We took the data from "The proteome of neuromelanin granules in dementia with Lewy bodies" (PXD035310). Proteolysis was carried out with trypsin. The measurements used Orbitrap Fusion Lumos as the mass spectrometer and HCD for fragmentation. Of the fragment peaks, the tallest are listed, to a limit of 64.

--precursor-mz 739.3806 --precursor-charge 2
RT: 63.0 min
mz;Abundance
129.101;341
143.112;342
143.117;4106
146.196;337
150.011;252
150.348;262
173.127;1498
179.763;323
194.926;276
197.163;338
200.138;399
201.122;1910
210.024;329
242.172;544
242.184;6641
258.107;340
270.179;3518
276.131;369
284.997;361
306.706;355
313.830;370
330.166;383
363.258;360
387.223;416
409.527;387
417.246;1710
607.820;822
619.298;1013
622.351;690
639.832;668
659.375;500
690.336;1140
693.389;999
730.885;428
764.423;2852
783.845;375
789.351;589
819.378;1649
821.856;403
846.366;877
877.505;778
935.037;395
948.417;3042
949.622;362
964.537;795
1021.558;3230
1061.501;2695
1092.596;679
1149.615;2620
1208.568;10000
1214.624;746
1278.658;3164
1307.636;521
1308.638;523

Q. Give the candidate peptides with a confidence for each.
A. (cam)-IVFLEEASQQEK
Estimated confidence: 85%

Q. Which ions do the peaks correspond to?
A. y1-H2O+ (129.10); a1+ (143.12); a2+ (242.18); internal-QE (258.11); b2+ (270.18); b3+ (417.25); y5+ (619.30); b5+ (659.38); y6+ (690.34); y7+ (819.38); y8+ (948.42); y9+ (1061.50); y10+ (1208.57); y11+ (1307.64); y11+ isotope (1308.64)

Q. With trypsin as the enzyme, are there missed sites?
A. No, none.